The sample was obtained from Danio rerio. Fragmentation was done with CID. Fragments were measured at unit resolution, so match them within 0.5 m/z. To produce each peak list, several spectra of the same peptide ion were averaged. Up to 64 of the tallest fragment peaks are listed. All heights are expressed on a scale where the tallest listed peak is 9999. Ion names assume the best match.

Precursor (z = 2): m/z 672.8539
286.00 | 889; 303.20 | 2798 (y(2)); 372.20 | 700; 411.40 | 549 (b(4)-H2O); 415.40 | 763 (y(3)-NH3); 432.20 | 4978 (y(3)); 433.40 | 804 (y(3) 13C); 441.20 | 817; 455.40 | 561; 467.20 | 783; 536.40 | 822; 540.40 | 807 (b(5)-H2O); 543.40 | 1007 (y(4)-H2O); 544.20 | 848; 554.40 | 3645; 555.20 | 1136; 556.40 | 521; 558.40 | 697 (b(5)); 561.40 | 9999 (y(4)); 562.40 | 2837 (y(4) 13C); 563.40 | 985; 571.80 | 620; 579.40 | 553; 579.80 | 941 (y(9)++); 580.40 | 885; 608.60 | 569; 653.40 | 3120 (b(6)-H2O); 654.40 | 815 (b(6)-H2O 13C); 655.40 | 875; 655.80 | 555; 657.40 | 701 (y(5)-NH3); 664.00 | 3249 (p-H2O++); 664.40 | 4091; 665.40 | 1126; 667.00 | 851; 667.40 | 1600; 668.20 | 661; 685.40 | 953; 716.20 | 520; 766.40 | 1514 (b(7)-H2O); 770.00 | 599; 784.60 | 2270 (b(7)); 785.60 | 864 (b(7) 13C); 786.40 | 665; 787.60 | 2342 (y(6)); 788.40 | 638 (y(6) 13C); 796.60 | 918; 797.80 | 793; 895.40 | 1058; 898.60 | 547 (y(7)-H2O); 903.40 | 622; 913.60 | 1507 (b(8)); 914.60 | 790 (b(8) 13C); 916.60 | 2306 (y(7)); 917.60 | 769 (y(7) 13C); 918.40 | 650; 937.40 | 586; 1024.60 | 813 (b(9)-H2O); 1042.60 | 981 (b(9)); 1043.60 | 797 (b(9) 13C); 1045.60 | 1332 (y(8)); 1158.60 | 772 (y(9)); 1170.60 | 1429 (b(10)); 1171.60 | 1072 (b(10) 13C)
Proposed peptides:
  VSIEEILEEQR	0.99
Mods: none; Chemical formula: C57H97N15O22; Monoisotopic mass: 1343.6933 Da; Residues the ladder does not order: V1-S2